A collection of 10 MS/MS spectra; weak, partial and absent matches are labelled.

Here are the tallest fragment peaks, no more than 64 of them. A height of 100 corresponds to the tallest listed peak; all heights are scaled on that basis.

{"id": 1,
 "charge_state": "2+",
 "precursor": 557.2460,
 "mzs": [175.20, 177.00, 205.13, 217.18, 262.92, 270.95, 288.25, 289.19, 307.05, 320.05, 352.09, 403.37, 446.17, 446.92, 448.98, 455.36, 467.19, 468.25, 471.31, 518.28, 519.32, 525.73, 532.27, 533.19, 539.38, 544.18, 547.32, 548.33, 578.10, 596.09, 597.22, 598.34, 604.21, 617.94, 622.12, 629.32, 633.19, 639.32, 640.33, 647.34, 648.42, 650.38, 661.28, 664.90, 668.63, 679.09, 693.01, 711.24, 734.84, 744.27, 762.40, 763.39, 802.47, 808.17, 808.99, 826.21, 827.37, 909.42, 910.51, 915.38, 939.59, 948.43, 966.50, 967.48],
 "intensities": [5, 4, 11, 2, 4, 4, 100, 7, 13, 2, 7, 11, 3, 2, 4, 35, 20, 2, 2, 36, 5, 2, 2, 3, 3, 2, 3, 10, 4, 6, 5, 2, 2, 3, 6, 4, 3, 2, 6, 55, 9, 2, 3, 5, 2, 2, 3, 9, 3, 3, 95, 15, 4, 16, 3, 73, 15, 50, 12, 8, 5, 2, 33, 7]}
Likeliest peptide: FGFDEDDIR (99%)
Labelled peaks: 175.20 -> y1, 205.13 -> b2, 288.25 -> y2, 352.09 -> b3, 403.37 -> y3, 455.36 -> y7++, 467.19 -> b4, 468.25 -> b4 13C, 518.28 -> y4, 519.32 -> y4 13C, 548.33 -> parent-H2O++, 629.32 -> y5-H2O, 647.34 -> y5, 648.42 -> y5 13C, 711.24 -> b6, 744.27 -> y6-H2O, 762.40 -> y6, 763.39 -> y6 13C, 808.17 -> b7-H2O, 808.99 -> b7-H2O 13C, 826.21 -> b7, 827.37 -> b7 13C, 909.42 -> y7, 910.51 -> y7 13C, 948.43 -> y8-H2O, 966.50 -> y8, 967.48 -> y8 13C

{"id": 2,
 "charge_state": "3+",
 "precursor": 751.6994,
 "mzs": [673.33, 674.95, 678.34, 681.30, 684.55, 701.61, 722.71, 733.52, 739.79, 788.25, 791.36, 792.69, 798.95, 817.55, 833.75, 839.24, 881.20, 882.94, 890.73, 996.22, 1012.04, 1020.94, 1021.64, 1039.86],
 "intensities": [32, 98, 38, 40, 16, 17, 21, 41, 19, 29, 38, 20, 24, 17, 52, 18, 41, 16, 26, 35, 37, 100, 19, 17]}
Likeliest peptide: LVPYNPGYQDESVLWTESR (90%)
Labelled peaks: 678.34 -> y5, 684.55 -> b6, 791.36 -> y6, 833.75 -> y14++, 890.73 -> y7, 1020.94 -> y17++

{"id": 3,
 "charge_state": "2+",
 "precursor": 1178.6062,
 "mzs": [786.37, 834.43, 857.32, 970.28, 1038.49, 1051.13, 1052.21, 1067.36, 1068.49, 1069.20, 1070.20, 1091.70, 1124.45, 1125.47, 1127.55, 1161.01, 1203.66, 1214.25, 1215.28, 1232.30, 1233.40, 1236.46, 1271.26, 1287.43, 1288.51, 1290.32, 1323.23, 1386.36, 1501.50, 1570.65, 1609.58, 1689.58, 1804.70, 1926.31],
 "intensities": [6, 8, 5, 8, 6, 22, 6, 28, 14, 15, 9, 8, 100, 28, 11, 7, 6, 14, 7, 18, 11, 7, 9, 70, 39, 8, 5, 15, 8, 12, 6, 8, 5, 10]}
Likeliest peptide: GVTFFDTSDVYGPLANEILLGK (90%)
Labelled peaks: 857.32 -> y8, 970.28 -> y9, 1051.13 -> b10-H2O, 1067.36 -> y10, 1068.49 -> y10 13C, 1069.20 -> b10, 1070.20 -> b10 13C, 1124.45 -> y11, 1125.47 -> y11 13C, 1214.25 -> b11-H2O, 1232.30 -> b11, 1233.40 -> b11 13C, 1271.26 -> b12-H2O, 1287.43 -> y12, 1288.51 -> y12 13C, 1386.36 -> b13, 1501.50 -> y14, 1570.65 -> y15-H2O or b15, 1689.58 -> y16, 1804.70 -> y17

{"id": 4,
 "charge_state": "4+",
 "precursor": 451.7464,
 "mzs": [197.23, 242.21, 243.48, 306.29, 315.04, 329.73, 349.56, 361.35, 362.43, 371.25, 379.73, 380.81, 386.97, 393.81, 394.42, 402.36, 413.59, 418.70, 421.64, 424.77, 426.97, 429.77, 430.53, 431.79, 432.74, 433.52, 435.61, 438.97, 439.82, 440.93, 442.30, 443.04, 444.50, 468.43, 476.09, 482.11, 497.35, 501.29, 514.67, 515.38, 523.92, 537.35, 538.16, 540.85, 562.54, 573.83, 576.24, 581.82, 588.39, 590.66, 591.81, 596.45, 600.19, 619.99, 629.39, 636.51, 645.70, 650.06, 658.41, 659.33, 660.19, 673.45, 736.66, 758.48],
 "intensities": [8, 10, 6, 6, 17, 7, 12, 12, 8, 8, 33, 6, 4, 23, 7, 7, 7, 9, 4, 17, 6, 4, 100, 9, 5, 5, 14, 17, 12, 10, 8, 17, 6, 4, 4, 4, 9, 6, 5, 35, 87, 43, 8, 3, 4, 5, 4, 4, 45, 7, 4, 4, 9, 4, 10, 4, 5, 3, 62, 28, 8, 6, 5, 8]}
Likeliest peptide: KSVSINEFLKPAEGER (99%)
Labelled peaks: 361.35 -> y3, 379.73 -> b7++, 393.81 -> y7++, 402.36 -> b4, 430.53 -> y11+++, 497.35 -> b5-H2O or y13+++, 515.38 -> b5, 523.92 -> y9++, 588.39 -> y10++, 629.39 -> b6, 658.41 -> y6, 659.33 -> y6 13C, 758.48 -> b7

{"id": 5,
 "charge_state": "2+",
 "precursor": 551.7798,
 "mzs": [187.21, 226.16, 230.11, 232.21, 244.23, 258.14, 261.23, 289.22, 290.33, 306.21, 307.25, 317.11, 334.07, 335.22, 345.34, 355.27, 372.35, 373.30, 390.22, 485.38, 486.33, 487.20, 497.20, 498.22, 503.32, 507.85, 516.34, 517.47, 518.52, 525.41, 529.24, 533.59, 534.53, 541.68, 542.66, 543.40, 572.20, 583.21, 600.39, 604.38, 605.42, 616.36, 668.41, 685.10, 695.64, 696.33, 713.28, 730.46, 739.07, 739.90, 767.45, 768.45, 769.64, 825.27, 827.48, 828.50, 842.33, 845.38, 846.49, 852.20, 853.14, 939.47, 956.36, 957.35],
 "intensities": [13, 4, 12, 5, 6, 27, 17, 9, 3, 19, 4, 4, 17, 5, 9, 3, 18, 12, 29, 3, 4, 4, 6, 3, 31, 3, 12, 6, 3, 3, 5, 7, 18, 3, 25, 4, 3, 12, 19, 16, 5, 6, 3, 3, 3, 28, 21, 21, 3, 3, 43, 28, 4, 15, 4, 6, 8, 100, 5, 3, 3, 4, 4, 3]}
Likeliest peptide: AWDNLLENK (99%)
Labelled peaks: 230.11 -> a2, 258.14 -> b2, 261.23 -> y2, 355.27 -> b3-H2O, 390.22 -> y3, 485.38 -> y4-H2O, 486.33 -> y4-NH3, 487.20 -> b4, 503.32 -> y4, 516.34 -> y8++, 542.66 -> parent-H2O++, 583.21 -> b5-NH3, 600.39 -> b5, 616.36 -> y5, 696.33 -> b6-NH3, 730.46 -> y6, 827.48 -> y7-H2O, 828.50 -> y7-NH3, 842.33 -> b7, 845.38 -> y7, 846.49 -> y7 13C, 939.47 -> b8-NH3

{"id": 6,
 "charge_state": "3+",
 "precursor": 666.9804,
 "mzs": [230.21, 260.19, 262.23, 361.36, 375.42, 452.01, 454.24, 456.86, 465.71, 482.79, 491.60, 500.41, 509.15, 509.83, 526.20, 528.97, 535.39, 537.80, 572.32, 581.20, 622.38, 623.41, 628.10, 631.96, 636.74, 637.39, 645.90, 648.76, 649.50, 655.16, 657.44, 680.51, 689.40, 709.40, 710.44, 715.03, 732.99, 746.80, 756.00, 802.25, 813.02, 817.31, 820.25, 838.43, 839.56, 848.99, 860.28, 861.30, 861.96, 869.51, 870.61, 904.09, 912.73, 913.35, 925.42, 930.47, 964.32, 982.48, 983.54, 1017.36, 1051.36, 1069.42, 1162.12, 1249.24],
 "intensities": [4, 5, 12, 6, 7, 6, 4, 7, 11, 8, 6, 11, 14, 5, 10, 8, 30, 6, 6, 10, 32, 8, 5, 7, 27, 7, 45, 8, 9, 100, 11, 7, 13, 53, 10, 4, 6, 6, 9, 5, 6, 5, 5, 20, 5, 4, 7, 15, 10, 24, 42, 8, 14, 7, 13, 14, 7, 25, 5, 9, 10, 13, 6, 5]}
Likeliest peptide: C[+57.0215]VTKPGSSLSGSESSC[+57.0215]ISR (99%)
Labelled peaks: 260.19 -> b2, 262.23 -> y2, 361.36 -> b3, 375.42 -> y3, 456.86 -> b9-H2O++, 465.71 -> b9++, 482.79 -> y9-H2O++, 500.41 -> b10-H2O++, 509.15 -> b10++, 528.97 -> b11-H2O++, 535.39 -> y4 or y10++, 537.80 -> b11++, 572.32 -> b12-H2O++, 622.38 -> y5, 623.41 -> y5 13C, 645.90 -> b13++, 680.51 -> b14-H2O++, 689.40 -> b14++, 709.40 -> y6, 710.44 -> y6 13C, 732.99 -> b15++, 756.00 -> y15++, 813.02 -> b16++, 817.31 -> b8, 838.43 -> y7, 839.56 -> y7 13C, 869.51 -> b17++, 870.61 -> y17++, 904.09 -> b18-H2O++, 925.42 -> y8, 930.47 -> b9, 982.48 -> y9, 983.54 -> y9 13C, 1069.42 -> y10

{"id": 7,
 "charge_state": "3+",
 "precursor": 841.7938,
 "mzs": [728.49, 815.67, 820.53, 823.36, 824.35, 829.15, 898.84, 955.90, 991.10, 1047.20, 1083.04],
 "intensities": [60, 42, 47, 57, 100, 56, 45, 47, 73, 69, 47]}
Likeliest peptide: VTNTPDVLTDDVADLAVGLAIAALR (60%)
Labelled peaks: 898.84 -> b18++ or y18++, 955.90 -> b19++, 991.10 -> b20++, 1083.04 -> b22++

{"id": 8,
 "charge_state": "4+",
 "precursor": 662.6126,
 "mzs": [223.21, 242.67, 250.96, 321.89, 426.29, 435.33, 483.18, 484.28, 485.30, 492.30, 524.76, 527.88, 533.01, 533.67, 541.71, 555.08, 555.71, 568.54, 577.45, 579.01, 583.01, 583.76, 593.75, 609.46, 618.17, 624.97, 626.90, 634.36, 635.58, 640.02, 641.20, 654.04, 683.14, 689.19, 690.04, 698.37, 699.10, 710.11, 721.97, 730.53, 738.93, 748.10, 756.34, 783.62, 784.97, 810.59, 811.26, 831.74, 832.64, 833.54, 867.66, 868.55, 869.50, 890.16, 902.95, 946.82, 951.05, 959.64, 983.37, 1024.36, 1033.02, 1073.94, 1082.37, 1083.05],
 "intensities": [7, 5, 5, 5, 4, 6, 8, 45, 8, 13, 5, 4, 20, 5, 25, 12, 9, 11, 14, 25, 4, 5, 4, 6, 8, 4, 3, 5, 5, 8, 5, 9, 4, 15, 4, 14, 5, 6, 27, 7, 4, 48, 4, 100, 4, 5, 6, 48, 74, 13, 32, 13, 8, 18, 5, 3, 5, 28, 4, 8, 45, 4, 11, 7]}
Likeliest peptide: QYHNVNINVAVQTEHGLFVPVIR (99%)
Labelled peaks: 242.67 -> y4++, 435.33 -> b7++, 484.28 -> y4, 485.30 -> y4 13C, 492.30 -> b8++, 541.71 -> b9++, 555.71 -> y15+++, 577.45 -> b10++, 626.90 -> b11++, 634.36 -> y11++, 698.37 -> y12++, 730.53 -> y6, 748.10 -> y13++, 756.34 -> b6, 783.62 -> y14++, 832.64 -> y15++, 890.16 -> y16++, 902.95 -> b16++, 959.64 -> b17++, 983.37 -> b8, 1024.36 -> b18-H2O++ or b18-NH3++, 1033.02 -> b18++, 1082.37 -> b9 or b19++

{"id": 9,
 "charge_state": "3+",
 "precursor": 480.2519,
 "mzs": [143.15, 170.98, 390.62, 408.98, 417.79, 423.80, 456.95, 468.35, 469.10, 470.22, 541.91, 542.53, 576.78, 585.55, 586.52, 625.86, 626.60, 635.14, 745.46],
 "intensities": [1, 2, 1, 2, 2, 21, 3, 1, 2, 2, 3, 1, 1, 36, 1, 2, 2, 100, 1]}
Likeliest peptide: AVVSEHREELNR (90%)
Labelled peaks: 170.98 -> b2, 423.80 -> y10+++, 456.95 -> y11+++, 541.91 -> y8++, 585.55 -> y9++, 635.14 -> y10++

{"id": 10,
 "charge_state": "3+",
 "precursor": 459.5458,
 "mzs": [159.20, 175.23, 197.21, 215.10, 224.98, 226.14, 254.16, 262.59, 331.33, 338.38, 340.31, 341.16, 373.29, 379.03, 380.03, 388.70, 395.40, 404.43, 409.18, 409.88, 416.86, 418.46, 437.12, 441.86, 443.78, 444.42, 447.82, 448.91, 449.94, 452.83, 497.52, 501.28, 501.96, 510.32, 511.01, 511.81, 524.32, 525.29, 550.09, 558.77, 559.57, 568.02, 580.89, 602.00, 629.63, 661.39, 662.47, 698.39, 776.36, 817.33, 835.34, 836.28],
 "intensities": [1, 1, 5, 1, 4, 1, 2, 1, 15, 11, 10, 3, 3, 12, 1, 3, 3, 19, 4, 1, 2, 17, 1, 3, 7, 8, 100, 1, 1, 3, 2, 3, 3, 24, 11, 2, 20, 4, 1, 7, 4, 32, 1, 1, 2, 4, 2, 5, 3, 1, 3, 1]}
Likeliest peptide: EIDDKDHWYR (99%)
Labelled peaks: 331.33 -> y4++, 338.38 -> y2, 340.31 -> b3-H2O, 379.03 -> y8+++, 388.70 -> y5++, 418.46 -> b7-H2O++, 452.83 -> y6++, 510.32 -> y7++, 524.32 -> y3, 525.29 -> y3 13C, 568.02 -> y8++, 661.39 -> y4, 662.47 -> y4 13C, 698.39 -> b6-H2O, 776.36 -> y5

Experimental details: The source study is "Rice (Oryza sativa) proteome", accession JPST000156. Sampled organism(s): Oryza sativa. Enzyme used for proteolysis: trypsin. Which instrument? LTQ Orbitrap. Fragment m/z values are accurate only to about 0.5.